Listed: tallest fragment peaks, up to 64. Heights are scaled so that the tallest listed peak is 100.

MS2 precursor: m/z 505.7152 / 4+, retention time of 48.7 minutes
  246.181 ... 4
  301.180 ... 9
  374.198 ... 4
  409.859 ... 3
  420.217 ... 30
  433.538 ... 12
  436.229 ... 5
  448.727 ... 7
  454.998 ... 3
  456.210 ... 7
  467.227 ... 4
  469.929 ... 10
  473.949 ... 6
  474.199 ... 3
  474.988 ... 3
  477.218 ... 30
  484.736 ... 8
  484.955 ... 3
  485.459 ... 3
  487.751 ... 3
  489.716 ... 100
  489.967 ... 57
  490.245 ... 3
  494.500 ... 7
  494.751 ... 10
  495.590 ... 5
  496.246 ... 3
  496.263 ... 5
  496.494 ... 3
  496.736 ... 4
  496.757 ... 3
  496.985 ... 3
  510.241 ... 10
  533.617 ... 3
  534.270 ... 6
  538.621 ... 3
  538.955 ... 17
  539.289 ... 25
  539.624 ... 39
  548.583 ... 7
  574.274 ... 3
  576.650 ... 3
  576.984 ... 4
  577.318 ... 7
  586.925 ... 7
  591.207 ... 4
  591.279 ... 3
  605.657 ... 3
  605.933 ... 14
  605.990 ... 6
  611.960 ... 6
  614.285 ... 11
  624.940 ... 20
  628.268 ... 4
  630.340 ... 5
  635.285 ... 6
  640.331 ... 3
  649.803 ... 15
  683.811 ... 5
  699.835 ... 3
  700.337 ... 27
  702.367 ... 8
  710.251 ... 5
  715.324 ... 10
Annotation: y(5)²⁺ (301.180), y(8)²⁺ (484.736), y(9)²⁺ (534.270), y(10)²⁺ (614.285), y(10)³⁺ (409.859), y(11)²⁺ (649.803), y(11)³⁺ (433.538), y(12)²⁺ (715.324), y(12)³⁺ (477.218), y(13)³⁺ (510.241), y(14)³⁺ (548.583), y(15)³⁺ (586.925), y(16)³⁺ (605.933), y(17)³⁺ (624.940), b(6) (591.207), b(13)²⁺ (710.251), prec-CH4SO⁴⁺ (489.716), prec-CH4SO⁴⁺ M+1 (489.967)
Sequence: M(ox)GGDDVMAC(cam)VHDDNGRVR
Match confidence: 98%
Elemental formula: C77H126N28O30S3; Backbone bonds with an ion: 11 of 17; Protein match: DOMON domain-containing protein FRRS1L (Frrs1l, B1AXV0); Observed mass: 2018.832 Da; Stretches of unproven order: H11-D13, N14-R18

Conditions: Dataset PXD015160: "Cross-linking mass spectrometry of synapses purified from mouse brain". The sample was obtained from Mus musculus. Experimental condition: material: hippocampal synaptosomes; treatment: DSSO cross-linking. Protease used: trypsin. Mass spectrometer: LTQ Orbitrap. Fragmentation method: CID.